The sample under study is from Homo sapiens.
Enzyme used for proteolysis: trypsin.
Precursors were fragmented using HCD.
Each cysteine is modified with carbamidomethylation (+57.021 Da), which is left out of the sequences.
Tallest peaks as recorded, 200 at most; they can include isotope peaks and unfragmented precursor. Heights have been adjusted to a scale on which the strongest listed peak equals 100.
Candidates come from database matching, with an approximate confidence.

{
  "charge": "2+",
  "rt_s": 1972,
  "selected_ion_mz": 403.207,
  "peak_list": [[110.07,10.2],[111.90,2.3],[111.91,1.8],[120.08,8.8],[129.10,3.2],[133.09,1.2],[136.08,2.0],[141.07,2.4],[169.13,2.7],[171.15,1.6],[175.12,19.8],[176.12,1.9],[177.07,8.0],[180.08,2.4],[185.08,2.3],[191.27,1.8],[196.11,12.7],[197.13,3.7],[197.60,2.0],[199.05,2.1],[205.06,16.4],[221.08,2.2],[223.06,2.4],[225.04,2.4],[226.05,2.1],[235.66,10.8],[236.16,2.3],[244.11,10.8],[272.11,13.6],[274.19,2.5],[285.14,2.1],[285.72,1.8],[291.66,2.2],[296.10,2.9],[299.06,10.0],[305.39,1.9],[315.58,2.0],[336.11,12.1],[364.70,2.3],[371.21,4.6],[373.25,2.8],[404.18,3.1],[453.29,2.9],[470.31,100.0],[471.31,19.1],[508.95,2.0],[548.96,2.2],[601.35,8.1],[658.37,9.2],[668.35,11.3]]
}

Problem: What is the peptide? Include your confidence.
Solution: M(+15.99)GMPVVR
Match probability: 99%

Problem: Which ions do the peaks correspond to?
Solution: y(4) at 470.31, y(1) at 175.12, y(4) 13C at 471.31, b(2) at 205.06, b(3)-CH4SO at 272.11, b(3) at 336.11, y(4)++ at 235.66, y(6) at 658.37, y(5) at 601.35, a(2) at 177.07, p-CH4SO++ at 371.21, int PV at 197.13, y(4)-NH3 at 453.29, y(3) at 373.25, int PV-CO at 169.13, y(2) at 274.19, b(2)-CH4SO at 141.07, y(4)++ 13C at 236.16, y(1) 13C at 176.12

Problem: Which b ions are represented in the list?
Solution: b2 and b3.